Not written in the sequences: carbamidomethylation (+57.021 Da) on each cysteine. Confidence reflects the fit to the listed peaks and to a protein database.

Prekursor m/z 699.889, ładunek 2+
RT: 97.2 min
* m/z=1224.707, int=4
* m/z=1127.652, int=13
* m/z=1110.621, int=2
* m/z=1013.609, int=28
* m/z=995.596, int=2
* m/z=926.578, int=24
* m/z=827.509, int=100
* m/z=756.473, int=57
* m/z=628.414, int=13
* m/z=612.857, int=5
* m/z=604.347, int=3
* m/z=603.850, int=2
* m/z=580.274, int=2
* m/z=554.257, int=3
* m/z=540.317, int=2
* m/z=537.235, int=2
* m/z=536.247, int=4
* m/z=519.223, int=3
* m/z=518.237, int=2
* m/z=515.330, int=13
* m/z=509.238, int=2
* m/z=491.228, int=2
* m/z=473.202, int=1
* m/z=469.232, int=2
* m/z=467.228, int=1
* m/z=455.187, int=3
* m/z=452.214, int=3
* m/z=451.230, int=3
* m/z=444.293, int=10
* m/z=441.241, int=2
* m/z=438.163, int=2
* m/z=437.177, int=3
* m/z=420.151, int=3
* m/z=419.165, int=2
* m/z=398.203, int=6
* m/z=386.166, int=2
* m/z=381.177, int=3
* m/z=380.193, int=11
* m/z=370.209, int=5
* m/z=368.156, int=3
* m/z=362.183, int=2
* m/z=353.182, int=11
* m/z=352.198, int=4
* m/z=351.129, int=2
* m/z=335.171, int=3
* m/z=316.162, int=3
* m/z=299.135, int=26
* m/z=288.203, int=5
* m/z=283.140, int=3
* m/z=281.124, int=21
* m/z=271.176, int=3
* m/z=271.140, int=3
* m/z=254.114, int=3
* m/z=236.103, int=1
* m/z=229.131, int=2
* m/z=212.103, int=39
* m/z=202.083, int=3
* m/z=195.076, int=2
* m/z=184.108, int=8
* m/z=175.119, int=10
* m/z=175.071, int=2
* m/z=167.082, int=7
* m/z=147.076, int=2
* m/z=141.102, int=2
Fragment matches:
147.076 → a2
175.071 → b2
175.119 → y1
184.108 → internal-PN-CO
202.083 → internal-NS
212.103 → internal-PN
254.114 → b3-H2O
271.176 → y2-NH3
281.124 → internal-SPN-H2O
288.203 → y2
299.135 → internal-SPN
368.156 → b4-H2O
386.166 → b4
398.203 → internal-PNSV
444.293 → y4
455.187 → b5-H2O
473.202 → b5
515.330 → y5
554.257 → b6-H2O
603.850 → y13-H2O++
604.347 → y13-NH3++
612.857 → y13++
628.414 → y6
756.473 → y8
827.509 → y9
926.578 → y10
995.596 → y11-H2O
1013.609 → y11
1110.621 → y12-NH3
1127.652 → y12
1224.707 → y13
Candidate: SSPNSVAGALAGVLR (99%)
PTMs: none
Calculated monoisotopic mass: 1397.7627 Da
Bonds covered: 11 of 14
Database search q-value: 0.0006
Measured neutral mass: 1397.763 Da

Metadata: The digesting enzyme was trypsin. Acquisition: HCD on Q Exactive.